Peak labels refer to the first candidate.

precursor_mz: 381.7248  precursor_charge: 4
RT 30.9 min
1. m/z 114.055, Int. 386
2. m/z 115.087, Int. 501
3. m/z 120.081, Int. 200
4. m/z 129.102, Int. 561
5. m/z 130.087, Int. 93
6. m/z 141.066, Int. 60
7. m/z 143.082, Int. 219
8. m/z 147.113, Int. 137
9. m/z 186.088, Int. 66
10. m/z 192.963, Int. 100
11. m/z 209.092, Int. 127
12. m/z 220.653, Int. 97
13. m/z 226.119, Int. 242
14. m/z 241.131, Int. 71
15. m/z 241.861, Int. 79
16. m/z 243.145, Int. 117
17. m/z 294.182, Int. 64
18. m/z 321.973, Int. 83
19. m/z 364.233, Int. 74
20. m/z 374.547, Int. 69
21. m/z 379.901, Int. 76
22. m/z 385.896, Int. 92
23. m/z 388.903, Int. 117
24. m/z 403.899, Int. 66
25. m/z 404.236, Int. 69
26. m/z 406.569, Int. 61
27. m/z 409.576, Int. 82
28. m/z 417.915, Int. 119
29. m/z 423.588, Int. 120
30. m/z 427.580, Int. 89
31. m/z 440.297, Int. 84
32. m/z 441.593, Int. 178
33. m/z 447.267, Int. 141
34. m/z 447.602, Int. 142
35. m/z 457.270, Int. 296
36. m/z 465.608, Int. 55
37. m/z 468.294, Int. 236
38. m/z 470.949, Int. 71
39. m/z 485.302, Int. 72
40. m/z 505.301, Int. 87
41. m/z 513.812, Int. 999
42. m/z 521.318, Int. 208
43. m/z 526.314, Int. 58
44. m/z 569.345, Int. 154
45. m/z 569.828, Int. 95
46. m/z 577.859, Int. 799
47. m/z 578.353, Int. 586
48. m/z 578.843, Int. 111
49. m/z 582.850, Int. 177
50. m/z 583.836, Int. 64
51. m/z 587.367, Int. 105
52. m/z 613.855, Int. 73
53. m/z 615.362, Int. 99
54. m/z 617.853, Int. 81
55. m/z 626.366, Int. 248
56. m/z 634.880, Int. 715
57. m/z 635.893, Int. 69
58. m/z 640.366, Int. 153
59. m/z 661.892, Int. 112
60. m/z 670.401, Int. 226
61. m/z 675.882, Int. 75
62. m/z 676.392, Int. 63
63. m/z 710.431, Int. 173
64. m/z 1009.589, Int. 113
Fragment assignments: [(364.233, "y6++"), (485.302, "y8++ +NK"), (513.812, "y9++ +G"), (577.859, "y10++ +K"), (634.880, "y11++ +N"), (423.588, "y11+++"), (670.401, "y12++ +A"), (447.267, "y12+++"), (470.949, "y13+++ +A"), (114.055, "b1 +[+42.0106]-A"), (710.431, "y6-NH3"), (1009.589, "y9-NH3"), (505.301, "y9-NH3++"), (569.345, "y10-NH3++"), (626.366, "y11-NH3++"), (661.892, "y12-NH3++"), (115.087, "internal-AA-CO"), (143.082, "internal-AA"), (186.088, "internal-AN"), (243.145, "internal-NK"), (447.602, "y12+++ iso1")]
Peptide candidates: {"[+42.0106]-AAANKGNKPRVRSI": "99%"}
Elemental formula: C64H114N24O19
Theoretical neutral mass: 1522.8692 Da
Error: +0.6 ppm
Intensity explained: 50%
Residues whose order the peaks leave open: N7-K8, P9-I14

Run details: The biological material was derived from Homo sapiens. Data were acquired on peptides that had not been treated with a protease. Fragmented by HCD.